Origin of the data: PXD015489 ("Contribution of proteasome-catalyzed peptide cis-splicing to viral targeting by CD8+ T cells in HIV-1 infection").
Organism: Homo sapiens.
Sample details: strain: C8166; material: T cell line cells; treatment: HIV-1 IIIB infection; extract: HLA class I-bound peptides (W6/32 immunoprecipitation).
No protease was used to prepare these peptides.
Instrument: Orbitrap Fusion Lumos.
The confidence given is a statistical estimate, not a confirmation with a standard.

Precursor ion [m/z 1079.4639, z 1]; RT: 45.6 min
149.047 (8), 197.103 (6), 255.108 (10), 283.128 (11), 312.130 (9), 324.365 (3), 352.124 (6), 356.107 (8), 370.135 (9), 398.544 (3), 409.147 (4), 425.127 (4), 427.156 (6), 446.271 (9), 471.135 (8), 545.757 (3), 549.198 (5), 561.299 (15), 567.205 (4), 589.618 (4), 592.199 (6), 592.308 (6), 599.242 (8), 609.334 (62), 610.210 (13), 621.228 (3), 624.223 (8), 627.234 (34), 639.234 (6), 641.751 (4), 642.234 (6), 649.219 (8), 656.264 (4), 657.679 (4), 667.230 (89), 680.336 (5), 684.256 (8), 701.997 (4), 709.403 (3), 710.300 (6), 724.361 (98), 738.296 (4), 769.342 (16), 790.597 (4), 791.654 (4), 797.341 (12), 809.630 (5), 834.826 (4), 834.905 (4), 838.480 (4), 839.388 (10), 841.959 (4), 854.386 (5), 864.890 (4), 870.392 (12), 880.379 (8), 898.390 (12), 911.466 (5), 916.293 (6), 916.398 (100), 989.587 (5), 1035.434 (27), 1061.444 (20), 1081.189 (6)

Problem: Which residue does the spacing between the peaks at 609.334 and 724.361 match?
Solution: A gap of 115.027 fits aspartate (D), residue mass 115.027.

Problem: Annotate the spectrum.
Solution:
y_2 +TY 283.13
y_5 +RGI 609.33
y_6 +D 724.36
y_7 +D 839.39
b_3 +(pyro)-QED 356.11
b_4 +D 471.14
b_5 +R 627.23
b_6 +G 684.26
b_7 +I 797.34
b_8 +T 898.39
y_5-NH3 592.31
b_5-NH3 610.21
b_6-NH3 667.23
b_8-H2O 880.38
a_5 599.24
a_6 656.26
a_7 769.34
a_8 870.39
precursor-H2O 1061.44

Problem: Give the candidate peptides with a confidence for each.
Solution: (pyro)-QEDDRGITY, almost certain, 99%

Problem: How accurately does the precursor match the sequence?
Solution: A theoretical m/z of 1079.4640 puts the error at -0.1 ppm.